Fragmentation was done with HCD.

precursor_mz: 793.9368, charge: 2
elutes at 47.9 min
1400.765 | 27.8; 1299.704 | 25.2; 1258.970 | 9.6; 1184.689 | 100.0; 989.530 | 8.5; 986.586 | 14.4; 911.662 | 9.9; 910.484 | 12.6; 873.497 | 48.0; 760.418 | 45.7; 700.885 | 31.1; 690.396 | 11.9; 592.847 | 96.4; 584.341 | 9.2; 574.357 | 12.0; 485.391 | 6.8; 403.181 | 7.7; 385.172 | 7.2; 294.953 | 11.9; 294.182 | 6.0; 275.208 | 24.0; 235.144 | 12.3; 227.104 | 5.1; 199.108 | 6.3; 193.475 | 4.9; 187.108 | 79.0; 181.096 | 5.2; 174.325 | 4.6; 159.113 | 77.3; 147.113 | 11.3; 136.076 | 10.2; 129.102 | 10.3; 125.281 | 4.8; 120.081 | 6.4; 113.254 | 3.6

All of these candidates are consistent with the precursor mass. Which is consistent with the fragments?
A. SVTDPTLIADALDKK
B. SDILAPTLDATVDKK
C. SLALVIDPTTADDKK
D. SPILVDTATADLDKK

Option A: SVTDPTLIADALDKK. Matches among the b and y ions: 13 for A, 2 for B, 2 for C and 2 for D.

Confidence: 99%
Fragment assignments:
- y(1)-H2O, 129.102
- y(1), 147.113
- a(2), 159.113
- int. PT-H2O, 181.096
- b(2), 187.108
- int. PT, 199.108
- y(2), 275.208
- b(4)-H2O, 385.172
- b(4), 403.181
- y(5), 574.357
- y(11)-NH3++, 584.341
- y(11)++, 592.847
- y(13)++, 700.885
- y(7), 760.418
- y(8), 873.497
- y(9), 986.586
- y(11), 1184.689
- y(12), 1299.704
- y(13), 1400.765